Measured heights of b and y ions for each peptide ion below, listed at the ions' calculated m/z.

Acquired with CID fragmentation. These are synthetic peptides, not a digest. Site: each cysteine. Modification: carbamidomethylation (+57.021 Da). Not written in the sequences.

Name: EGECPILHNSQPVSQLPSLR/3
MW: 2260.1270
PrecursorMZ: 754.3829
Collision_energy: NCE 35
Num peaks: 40
288.203 1 y_2
316.114 2 b_3
357.219 1 y_6^2
375.235 2 y_3
400.735 3 y_7^2
450.269 2 y_8^2
472.288 63 y_4
476.145 3 b_4
498.795 99 y_9^2
569.253 5 b_10^2
573.197 1 b_5
585.372 21 y_5
606.341 2 y_11^2
633.283 44 b_11^2
663.362 4 y_12^2
681.809 3 b_12^2
686.281 4 b_6
713.430 17 y_6
731.892 28 y_13^2
774.859 3 b_14^2
788.434 8 y_14^2
799.365 4 b_7
800.462 55 y_7
838.888 6 b_15^2
895.431 31 b_16^2
899.531 9 y_8
936.424 3 b_8
943.957 2 b_17^2
987.473 1 b_18^2
996.584 100 y_9
1038.039 1 y_18^2
1044.015 2 b_19^2
1066.549 1 y_19^2
1124.642 2 y_10
1137.499 4 b_10
1211.674 2 y_11
1265.558 23 b_11
1362.611 1 b_12
1462.776 1 y_13
1548.711 1 b_14

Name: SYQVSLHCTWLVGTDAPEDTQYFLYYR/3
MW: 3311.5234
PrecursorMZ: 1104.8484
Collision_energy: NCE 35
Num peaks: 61
338.182 9 y_2
379.161 1 b_3
478.230 1 b_4
488.221 1 b_8^2
501.246 28 y_3
526.764 1 y_7^2
565.262 1 b_5
577.287 1 y_8^2
614.330 25 y_4
631.785 3 b_10^2
678.346 1 b_6
688.327 16 b_11^2
699.322 2 y_10^2
737.861 20 b_12^2
747.849 85 y_11^2
761.398 27 y_5
766.372 4 b_13^2
783.367 19 y_12^2
815.405 1 b_7
816.896 9 b_14^2
874.409 12 b_15^2
891.404 4 y_14^2
909.928 45 b_16^2
919.915 34 y_15^2
924.461 25 y_6
958.454 6 b_17^2
969.449 18 y_16^2
975.435 7 b_8
1022.975 7 b_18^2
1025.991 5 y_17^2
1052.520 17 y_7
1076.483 13 b_9
1080.489 8 b_19^2
1131.013 3 b_20^2
1153.568 13 y_8
1169.555 1 y_19^2
1195.042 6 b_21^2
1249.570 3 y_20^2
1262.562 14 b_10
1268.595 15 y_9
1276.574 16 b_22^2
1318.100 3 y_21^2
1350.108 29 b_23^2
1374.642 4 y_22^2
1375.646 25 b_11
1397.637 28 y_10
1406.650 48 b_24^2
1418.158 3 y_23^2
1467.692 1 y_24^2
1474.715 43 b_12
1494.690 100 y_11
1531.721 7 y_25^2
1531.736 7 b_13
1565.727 13 y_12
1632.784 3 b_14
1680.754 6 y_13
1747.811 7 b_15
1781.802 2 y_14
1818.848 16 b_16
1838.823 9 y_15
1937.892 1 y_16

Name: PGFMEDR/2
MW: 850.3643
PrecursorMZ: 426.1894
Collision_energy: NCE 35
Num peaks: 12
155.081 31 b_2
175.119 20 y_1
290.146 43 y_2
302.150 32 b_3
349.152 7 y_5^2
419.188 31 y_3
433.190 5 b_4
550.229 69 y_4
562.233 21 b_5
677.260 19 b_6
697.297 79 y_5
754.319 100 y_6

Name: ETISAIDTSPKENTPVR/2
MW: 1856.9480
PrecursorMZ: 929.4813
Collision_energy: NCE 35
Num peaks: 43
274.187 1 y_2
344.182 1 b_3
371.240 12 y_3
431.214 1 b_4
470.764 4 y_8^2
472.288 5 y_4
502.251 5 b_5
514.280 2 y_9^2
564.804 10 y_10^2
572.298 1 b_11^2
586.331 17 y_5
615.335 3 b_6
622.318 7 y_11^2
636.820 1 b_12^2
678.859 14 y_12^2
693.841 1 b_13^2
714.378 14 y_13^2
715.373 17 y_6
730.362 6 b_7
744.365 1 b_14^2
757.894 43 y_14^2
814.436 18 y_15^2
831.409 3 b_8
842.425 1 b_16^2
843.468 6 y_7
864.960 11 y_16^2
918.441 2 b_9
940.521 85 y_8
1015.494 1 b_10
1027.553 52 y_9
1128.601 87 y_10
1143.589 1 b_11
1243.628 100 y_11
1272.632 8 b_12
1356.712 38 y_12
1386.675 4 b_13
1427.749 13 y_13
1487.722 4 b_14
1514.781 12 y_14
1584.775 1 b_15
1627.865 1 y_15
1683.844 4 b_16
1728.913 1 y_16

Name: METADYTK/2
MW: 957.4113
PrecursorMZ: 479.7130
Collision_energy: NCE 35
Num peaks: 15
147.113 1 y_1
248.160 1 y_2
261.090 59 b_2
299.148 1 y_5^2
362.138 11 b_3
411.224 13 y_3
414.193 1 y_7^2
433.175 3 b_4
526.251 3 y_4
548.202 21 b_5
597.288 12 y_5
698.336 100 y_6
711.265 1 b_6
812.313 1 b_7
827.378 24 y_7

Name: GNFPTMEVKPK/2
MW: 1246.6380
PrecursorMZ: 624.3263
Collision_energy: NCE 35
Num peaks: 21
244.166 13 y_2
319.140 12 b_3
366.210 1 y_6^2
372.261 9 y_3
416.733 2 y_7^2
465.260 56 y_8^2
471.329 11 y_4
517.241 1 b_5
538.794 61 y_9^2
551.273 1 b_10^2
600.372 10 y_5
648.281 2 b_6
731.412 10 y_6
777.324 4 b_7
832.460 15 y_7
876.392 8 b_8
929.512 100 y_8
1004.487 4 b_9
1076.581 5 y_9
1101.540 1 b_10
1190.624 1 y_10

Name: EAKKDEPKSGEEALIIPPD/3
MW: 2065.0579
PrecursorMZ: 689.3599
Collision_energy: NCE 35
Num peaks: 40
201.087 1 b_2
229.142 1 b_4^2
231.098 3 y_2
286.656 1 b_5^2
328.150 21 y_3
329.182 3 b_3
351.177 1 b_6^2
399.703 1 b_7^2
441.234 2 y_4
457.277 1 b_4
463.751 1 b_8^2
507.267 1 b_9^2
554.318 1 y_5
572.304 1 b_5
600.299 1 b_11^2
664.820 1 b_12^2
667.403 1 y_6
683.367 1 y_13^2
700.339 1 b_13^2
701.346 1 b_6
738.440 1 y_7
747.888 1 y_14^2
756.881 1 b_14^2
798.399 1 b_7
805.401 1 y_15^2
813.423 8 b_15^2
867.482 1 y_8
869.965 100 b_16^2
918.491 6 b_17^2
926.494 1 b_8
933.496 1 y_17^2
996.525 1 y_9
1013.526 1 b_9
1053.546 1 y_10
1070.548 1 b_10
1140.578 1 y_11
1199.590 1 b_11
1268.673 1 y_12
1328.633 1 b_12
1365.726 1 y_13

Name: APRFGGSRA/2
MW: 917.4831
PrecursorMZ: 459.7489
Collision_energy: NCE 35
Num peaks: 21
169.097 1 b_2
195.608 1 y_4^2
224.119 1 y_5^2
246.156 1 y_2
265.148 1 b_5^2
325.198 3 b_3
333.188 1 y_3
337.174 1 b_7^2
375.704 7 y_7^2
390.210 1 y_4
415.225 27 b_8^2
424.230 100 y_8^2
447.231 4 y_5
472.267 1 b_4
529.288 1 b_5
586.310 1 b_6
594.299 10 y_6
673.342 2 b_7
750.401 1 y_7
829.443 1 b_8
847.453 1 y_8

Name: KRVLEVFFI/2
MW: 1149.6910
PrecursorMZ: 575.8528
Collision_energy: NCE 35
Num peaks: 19
249.182 1 b_4^2
279.170 31 y_2
285.203 2 b_2
363.237 2 b_6^2
384.272 1 b_3
426.239 7 y_3
436.771 26 b_7^2
497.356 7 b_4
510.305 100 b_8^2
511.805 2 y_8^2
525.307 2 y_4
626.398 14 b_5
654.350 1 y_5
725.467 38 b_6
767.434 1 y_6
866.502 1 y_7
872.535 70 b_7
1019.604 7 b_8
1022.603 2 y_8

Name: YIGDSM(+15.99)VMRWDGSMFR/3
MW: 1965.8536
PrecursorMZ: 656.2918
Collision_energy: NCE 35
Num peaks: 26
227.118 1 y_3^2
270.634 1 y_4^2
277.155 5 b_2
322.187 1 y_2
334.176 1 b_3
449.203 1 b_4
453.228 1 y_3
536.235 1 b_5
540.260 1 y_4
597.281 1 y_5
628.284 9 b_10^2
683.271 1 b_6
685.797 1 b_11^2
712.308 1 y_6
716.320 3 y_11^2
759.836 6 y_12^2
782.339 1 b_7
817.350 3 y_13^2
823.344 1 b_14^2
845.860 100 y_14^2
896.878 1 b_15^2
898.388 1 y_7
902.402 4 y_15^2
913.379 1 b_8
1054.489 1 y_8
1069.480 1 b_9

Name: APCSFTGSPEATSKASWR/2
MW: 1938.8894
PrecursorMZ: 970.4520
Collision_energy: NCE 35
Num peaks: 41
329.128 3 b_3
361.198 2 y_2
416.160 2 b_4
448.230 8 y_3
518.265 2 y_9^2
519.267 13 y_4
563.228 5 b_5
566.791 2 y_10^2
610.307 3 y_11^2
638.818 2 y_12^2
647.362 7 y_5
664.276 5 b_6
689.341 4 y_13^2
711.322 1 b_14^2
721.297 3 b_7
734.394 15 y_6
746.840 2 b_15^2
762.876 5 y_14^2
790.357 14 b_16^2
806.392 30 y_15^2
808.329 10 b_8
835.442 15 y_7
886.407 29 y_16^2
906.479 38 y_8
934.933 21 y_17^2
1034.425 6 b_10
1035.522 6 y_9
1105.462 2 b_11
1132.575 100 y_10
1206.510 3 b_12
1219.607 19 y_11
1276.628 50 y_12
1293.542 2 b_13
1377.676 42 y_13
1421.637 7 b_14
1492.674 5 b_15
1524.744 10 y_14
1579.706 2 b_16
1611.776 11 y_15
1765.785 5 b_17
1771.807 5 y_16

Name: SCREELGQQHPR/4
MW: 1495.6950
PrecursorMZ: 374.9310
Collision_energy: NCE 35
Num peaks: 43
136.589 1 y_2^2
137.082 1 y_3^3
175.119 3 y_1
202.589 3 b_3^2
205.119 1 y_3^2
222.454 1 y_5^3
241.461 2 y_6^3
248.070 6 b_2
267.110 8 b_4^2
269.148 2 y_4^2
272.172 22 y_2
279.156 7 y_7^3
322.170 1 y_8^3
331.632 19 b_5^2
333.178 3 y_5^2
361.688 100 y_6^2
365.184 3 y_9^3
388.174 7 b_6^2
404.171 4 b_3
409.184 13 b_10^3
409.231 13 y_3
416.685 2 b_7^2
417.218 67 y_10^3
418.230 91 y_7^2
441.535 2 b_11^3
470.562 28 y_11^3
480.714 3 b_8^2
482.752 7 y_8^2
533.214 4 b_4
537.289 6 y_4
544.743 1 b_9^2
547.273 4 y_9^2
613.273 1 b_10^2
625.323 1 y_10^2
662.256 8 b_5
665.348 1 y_5
705.339 1 y_11^2
722.369 1 y_6
775.340 1 b_6
832.362 1 b_7
835.453 1 y_7
960.420 1 b_8
1088.479 1 b_9

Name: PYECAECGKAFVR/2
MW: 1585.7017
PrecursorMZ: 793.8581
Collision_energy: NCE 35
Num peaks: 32
261.123 17 b_2
274.187 9 y_2
339.208 1 y_6^2
390.166 40 b_3
419.224 2 y_7^2
421.256 32 y_3
483.745 3 y_8^2
492.293 68 y_4
548.215 1 b_9^2
550.197 16 b_4
583.734 4 b_10^2
599.279 44 y_10^2
620.388 15 y_5
621.234 16 b_5
657.268 3 b_11^2
663.800 100 y_11^2
677.409 58 y_6
706.802 6 b_12^2
745.332 72 y_12^2
750.276 57 b_6
837.440 99 y_7
910.307 14 b_7
966.483 80 y_8
967.328 22 b_8
1037.520 60 y_9
1095.423 29 b_9
1166.460 24 b_10
1197.550 84 y_10
1313.529 13 b_11
1326.593 51 y_11
1412.597 31 b_12
1489.656 5 y_12